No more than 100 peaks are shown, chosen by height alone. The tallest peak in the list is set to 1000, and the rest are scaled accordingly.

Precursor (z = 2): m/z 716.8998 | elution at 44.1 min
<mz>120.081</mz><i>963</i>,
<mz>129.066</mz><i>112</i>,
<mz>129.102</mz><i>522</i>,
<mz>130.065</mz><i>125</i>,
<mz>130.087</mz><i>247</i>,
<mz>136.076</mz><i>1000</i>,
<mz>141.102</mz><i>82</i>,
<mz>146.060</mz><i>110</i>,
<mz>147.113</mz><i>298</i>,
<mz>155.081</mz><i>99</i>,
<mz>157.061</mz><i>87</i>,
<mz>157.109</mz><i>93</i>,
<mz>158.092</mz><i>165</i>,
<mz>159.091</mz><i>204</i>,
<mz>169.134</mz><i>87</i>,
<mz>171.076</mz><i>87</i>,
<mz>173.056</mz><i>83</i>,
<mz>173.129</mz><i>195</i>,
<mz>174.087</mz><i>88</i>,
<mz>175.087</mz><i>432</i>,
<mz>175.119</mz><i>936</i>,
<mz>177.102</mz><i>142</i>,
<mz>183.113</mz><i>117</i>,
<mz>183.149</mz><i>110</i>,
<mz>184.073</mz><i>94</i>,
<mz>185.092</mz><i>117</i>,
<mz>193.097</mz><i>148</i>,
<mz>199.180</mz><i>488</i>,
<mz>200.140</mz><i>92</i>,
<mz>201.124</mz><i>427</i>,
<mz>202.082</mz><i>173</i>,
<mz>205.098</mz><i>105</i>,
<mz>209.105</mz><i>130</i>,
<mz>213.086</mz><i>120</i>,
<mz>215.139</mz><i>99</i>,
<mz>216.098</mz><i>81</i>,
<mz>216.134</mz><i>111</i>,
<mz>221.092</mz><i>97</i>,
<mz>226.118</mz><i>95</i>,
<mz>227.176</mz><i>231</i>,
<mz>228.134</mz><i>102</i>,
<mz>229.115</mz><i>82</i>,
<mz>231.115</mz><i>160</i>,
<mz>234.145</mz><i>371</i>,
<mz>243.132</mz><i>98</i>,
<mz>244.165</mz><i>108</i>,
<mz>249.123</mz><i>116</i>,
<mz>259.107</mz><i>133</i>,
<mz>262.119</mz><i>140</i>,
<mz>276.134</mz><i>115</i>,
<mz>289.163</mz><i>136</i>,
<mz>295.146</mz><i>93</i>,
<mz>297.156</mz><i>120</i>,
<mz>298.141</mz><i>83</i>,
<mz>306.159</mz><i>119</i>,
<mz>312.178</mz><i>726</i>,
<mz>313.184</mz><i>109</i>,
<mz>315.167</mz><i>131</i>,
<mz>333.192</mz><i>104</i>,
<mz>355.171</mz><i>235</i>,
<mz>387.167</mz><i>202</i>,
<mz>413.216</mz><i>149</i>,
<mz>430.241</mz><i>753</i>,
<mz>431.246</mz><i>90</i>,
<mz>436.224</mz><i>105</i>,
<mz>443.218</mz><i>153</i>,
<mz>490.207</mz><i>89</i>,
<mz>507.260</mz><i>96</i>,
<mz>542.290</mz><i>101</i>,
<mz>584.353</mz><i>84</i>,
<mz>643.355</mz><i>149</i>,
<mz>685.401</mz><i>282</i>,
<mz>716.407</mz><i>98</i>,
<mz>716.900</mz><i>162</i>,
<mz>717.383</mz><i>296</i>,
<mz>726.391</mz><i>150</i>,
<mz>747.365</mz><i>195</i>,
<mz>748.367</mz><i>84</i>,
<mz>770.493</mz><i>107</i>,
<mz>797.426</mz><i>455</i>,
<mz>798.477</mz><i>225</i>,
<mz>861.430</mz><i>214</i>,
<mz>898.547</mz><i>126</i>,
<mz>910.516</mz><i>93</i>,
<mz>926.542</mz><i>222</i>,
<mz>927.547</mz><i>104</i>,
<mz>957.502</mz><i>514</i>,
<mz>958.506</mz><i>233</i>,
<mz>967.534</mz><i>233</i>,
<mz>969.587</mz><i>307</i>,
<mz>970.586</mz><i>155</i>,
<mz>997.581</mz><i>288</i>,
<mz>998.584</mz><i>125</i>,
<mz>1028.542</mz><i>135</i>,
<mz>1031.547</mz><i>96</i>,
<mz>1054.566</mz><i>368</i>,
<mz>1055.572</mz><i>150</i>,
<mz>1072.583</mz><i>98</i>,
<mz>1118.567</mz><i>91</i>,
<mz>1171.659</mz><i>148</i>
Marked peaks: y1-H2O (129.102); y1-NH3 (130.087); y1 (147.113); immonium W (159.091); y2-H2O (216.134); y2 (234.145); y3 (436.224); y4 (507.260); b5 (584.353); b6 (685.401); precursor++ (716.900); a7 (770.493); b7 (798.477); a8 (898.547); b8 (926.542); b8 M+1 (927.547); a9 (969.587); a9 M+1 (970.586); b9 (997.581); b9 M+1 (998.584)
Best candidate: RVTLNTLQAW(+15.99)SK
Estimated probability: 0.40
Measured neutral mass: 1431.785 Da

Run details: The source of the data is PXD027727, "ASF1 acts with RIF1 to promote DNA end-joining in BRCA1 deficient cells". The sample was sourced from Homo sapiens. Sample conditions: strain: HEK293T; material: cells; genotype: overexpression of SFB-tagged ASF1B; treatment: bait: SFB-ASF1B; extract: tandem affinity purification. Protease: trypsin. Note that the data were acquired on Q Exactive HF with HCD fragmentation.